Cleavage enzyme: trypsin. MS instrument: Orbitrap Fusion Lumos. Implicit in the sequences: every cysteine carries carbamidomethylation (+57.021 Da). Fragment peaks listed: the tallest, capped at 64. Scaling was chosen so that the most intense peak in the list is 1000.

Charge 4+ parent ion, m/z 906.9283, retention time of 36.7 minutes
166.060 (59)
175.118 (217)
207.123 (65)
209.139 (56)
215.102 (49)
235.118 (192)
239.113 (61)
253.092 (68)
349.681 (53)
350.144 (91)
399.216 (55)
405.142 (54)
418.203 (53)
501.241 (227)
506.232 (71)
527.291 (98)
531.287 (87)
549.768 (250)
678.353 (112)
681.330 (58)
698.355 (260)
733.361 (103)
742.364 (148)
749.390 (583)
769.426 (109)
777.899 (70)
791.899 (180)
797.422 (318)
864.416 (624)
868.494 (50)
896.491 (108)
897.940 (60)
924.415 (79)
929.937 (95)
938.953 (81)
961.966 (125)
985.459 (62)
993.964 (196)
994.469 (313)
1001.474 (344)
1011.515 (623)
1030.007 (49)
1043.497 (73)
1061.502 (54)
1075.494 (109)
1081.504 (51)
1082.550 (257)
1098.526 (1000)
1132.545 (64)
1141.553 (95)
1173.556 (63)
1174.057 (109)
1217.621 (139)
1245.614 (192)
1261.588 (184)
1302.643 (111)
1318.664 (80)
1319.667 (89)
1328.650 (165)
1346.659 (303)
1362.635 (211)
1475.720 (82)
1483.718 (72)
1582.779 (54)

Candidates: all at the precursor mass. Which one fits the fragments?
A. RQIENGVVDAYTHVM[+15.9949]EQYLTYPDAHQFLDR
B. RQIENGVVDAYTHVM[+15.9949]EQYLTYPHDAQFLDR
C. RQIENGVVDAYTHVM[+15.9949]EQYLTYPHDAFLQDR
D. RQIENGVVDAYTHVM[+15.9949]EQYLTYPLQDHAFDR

Selected: C, RQIENGVVDAYTHVM[+15.9949]EQYLTYPHDAFLQDR.

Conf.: secure, 99%
Fragment ions: y1 = 175.118, internal-PH-CO = 207.123, internal-VD = 215.102, internal-PH = 235.118, internal-TH = 239.113, internal-HD = 253.092, b6²⁺ = 349.681, internal-PHD = 350.144, b7²⁺ = 399.216, internal-M[+15.9949]EQ = 405.142, y3 = 418.203, y8²⁺ = 501.241, b4 = 527.291, y4 = 531.287, y9²⁺ = 549.768, y5 = 678.353, b6-NH3 = 681.330, b6 = 698.355, b13-H2O²⁺ = 733.361, b13²⁺ = 742.364, y6 = 749.390, a7 = 769.426, b14²⁺ = 791.899, b7 = 797.422, y7 = 864.416, a8 = 868.494, b8 = 896.491, b16²⁺ = 929.937, b17-NH3²⁺ = 985.459, b17²⁺ = 993.964, b17²⁺ M+1 = 994.469, y8 = 1001.474, b9 = 1011.515, b18²⁺ = 1075.494, y9-NH3 = 1081.504, b10 = 1082.550, y9 = 1098.526, b20-H2O²⁺ = 1173.556, b20-NH3²⁺ = 1174.057, a11 = 1217.621, b11 = 1245.614, y10 = 1261.588, a12 = 1318.664, a12 M+1 = 1319.667, b12-H2O = 1328.650, b12 = 1346.659, y11 = 1362.635, y12 = 1475.720, b13 = 1483.718, b14 = 1582.779